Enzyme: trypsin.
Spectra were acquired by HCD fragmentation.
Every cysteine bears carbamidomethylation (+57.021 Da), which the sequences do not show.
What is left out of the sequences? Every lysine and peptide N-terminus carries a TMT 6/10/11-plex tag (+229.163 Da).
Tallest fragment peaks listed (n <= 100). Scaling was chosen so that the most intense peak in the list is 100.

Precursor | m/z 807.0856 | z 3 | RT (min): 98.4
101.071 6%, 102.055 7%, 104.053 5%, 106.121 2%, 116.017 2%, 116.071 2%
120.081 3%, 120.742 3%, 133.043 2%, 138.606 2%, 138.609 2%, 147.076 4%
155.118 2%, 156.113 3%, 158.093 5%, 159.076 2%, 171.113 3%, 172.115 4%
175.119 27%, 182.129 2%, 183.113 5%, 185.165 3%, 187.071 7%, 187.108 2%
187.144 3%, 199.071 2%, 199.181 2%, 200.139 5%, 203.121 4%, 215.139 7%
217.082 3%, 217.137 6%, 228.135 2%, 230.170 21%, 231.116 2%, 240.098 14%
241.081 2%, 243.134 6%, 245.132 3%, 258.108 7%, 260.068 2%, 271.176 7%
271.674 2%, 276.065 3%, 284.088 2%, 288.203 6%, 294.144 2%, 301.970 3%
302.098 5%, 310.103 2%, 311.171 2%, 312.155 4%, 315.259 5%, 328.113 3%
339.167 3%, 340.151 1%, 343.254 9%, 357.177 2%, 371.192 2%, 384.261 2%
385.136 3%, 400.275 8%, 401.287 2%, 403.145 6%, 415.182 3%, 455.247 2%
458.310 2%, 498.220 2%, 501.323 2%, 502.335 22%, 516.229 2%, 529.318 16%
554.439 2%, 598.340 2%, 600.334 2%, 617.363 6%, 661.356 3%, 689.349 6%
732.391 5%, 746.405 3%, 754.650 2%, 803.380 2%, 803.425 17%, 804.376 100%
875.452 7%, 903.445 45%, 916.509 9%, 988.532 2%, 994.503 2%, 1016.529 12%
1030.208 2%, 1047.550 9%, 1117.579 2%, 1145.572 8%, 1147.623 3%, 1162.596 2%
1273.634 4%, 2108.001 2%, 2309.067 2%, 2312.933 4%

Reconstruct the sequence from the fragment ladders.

From precursor m/z 807.0856 and charge 3+, the neutral mass comes to 2418.235 Da.

With water plus a proton (19.018) as the starting point, the y ladder from the C-terminus reads:
y1 175.119: +156.101 = R
y2 288.203: +113.084 = L/I
y3 401.287: +113.084 = L/I
y4 502.335: +101.048 = T
y5 617.363: +115.028 = D
y6 746.405: +129.042 = E
y7 803.425: +57.020 = G
y8 916.509: +113.084 = L/I
y9 1047.550: +131.041 = M
Intact peptide (MH+) less the final y ion: 1371.69 = an unread stretch

b series | from N-terminus | start H+ (1.007):
b1 343.254: +342.247 = L/I with the terminal +229.16
b2 400.275: +57.021 = G
b3 529.318: +129.043 = E
b4 689.349: +160.031 = C(+57.02)
b5 804.376: +115.027 = D
b6 903.445: +99.069 = V
b7 1016.529: +113.084 = L/I
b8 1145.572: +129.043 = E
b9 1273.634: +128.062 = Q

b 1273.634 plus y 1047.550 differs from the neutral mass plus two protons by 99.07 = V

Assigned peptide LGECDVIEQVMIGEDTLLR, theoretical mass 2418.234 Da. The ladders do not distinguish L from I.

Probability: 0.99
Fragment assignments:
804.376	b5
903.445	b6
175.119	y1
502.335	y4
230.170	intact tag
803.425	y7
529.318	b3
240.098	EQ-H2O internal
1016.529	b7
343.254	b1
1047.550	y9
916.509	y8
1145.572	b8
400.275	b2
215.139	TL internal
271.176	y2-NH3
102.055	immonium E
875.452	a6
258.108	EQ internal
187.071	GE internal
217.137	MI-CO internal
403.145	GEDT internal
243.134	IE internal
101.071	immonium Q
617.363	y5
689.349	b4
288.203	y2
104.053	immonium M
315.259	a1
158.093	y1-NH3
200.139	QV-CO internal
302.098	GED internal
1273.634	b9
203.121	VM-CO internal
339.167	EQV-H2O internal
276.065	CD internal
245.132	MI internal
415.182	IGED internal
217.082	DT internal
171.113	IG internal
661.356	a4
187.144	TL-CO internal
746.405	y6
159.076	GE-CO internal
231.116	VM internal
501.323	a3
600.334	y5-NH3
228.135	QV internal
384.261	y3-NH3
371.192	IEQ internal
988.532	a7
133.043	immonium C(cam)
1117.579	a8
199.071	DT-H2O internal
357.177	EQV internal
401.287	y3
284.088	GED-H2O internal